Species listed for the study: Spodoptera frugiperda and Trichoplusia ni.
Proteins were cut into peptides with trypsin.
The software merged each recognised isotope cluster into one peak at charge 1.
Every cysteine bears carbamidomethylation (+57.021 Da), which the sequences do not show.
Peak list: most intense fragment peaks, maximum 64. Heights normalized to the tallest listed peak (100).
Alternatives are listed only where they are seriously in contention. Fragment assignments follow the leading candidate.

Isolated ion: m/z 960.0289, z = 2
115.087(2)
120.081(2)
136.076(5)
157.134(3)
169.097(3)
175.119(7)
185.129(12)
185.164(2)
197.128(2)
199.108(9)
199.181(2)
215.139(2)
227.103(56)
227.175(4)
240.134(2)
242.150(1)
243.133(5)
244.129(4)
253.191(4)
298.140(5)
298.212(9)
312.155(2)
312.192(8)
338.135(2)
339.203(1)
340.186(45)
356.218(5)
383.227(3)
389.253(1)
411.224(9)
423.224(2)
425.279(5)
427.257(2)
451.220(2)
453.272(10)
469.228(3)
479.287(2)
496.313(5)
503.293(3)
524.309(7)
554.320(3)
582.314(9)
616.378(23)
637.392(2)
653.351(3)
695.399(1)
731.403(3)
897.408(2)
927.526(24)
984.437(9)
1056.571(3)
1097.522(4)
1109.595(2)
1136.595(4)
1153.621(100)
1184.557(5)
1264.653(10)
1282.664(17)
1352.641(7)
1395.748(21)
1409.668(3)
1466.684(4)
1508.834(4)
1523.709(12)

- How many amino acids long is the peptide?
  Number of residues: 17.

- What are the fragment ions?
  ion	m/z
a(2)	157.134
int AP	169.097
y(1)	175.119
b(2)	185.129
int PV	197.128
int PE-CO	199.108
int IL-CO	199.181
int TI	215.139
int PE	227.103
int IL	227.175
int EI	243.133
int APE	298.140
int PVD	312.155
int PEI	340.186
int EIL	356.218
a(4)	383.227
y(3)	389.253
b(4)	411.224
int PEPV	423.224
int PEIL	453.272
int LEPE	469.228
a(5)	496.313
y(4)	503.293
b(5)	524.309
int PEILE	582.314
y(5)	616.378
b(6)	637.392
y(6)	731.403
y(8)	927.526
y(9)	1056.571
y(10)-NH3	1136.595
y(10)	1153.621
y(11)-H2O	1264.653
y(11)	1282.664
y(12)	1395.748
y(13)	1508.834

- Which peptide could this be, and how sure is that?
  {"LAPEILEPEPVDINTIR": "99%"}

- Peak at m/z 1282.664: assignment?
  Peak at m/z 1282.664, assigned y(11): the last 11 residues (EPEPVDINTIR), charge 1+.

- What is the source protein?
  General transcription factor IIE subunit 1 (SFRICE_003776, A0A2H1W1S3, Spodoptera frugiperda), residues 700 to 716; it is shared, with other genes numbering 1.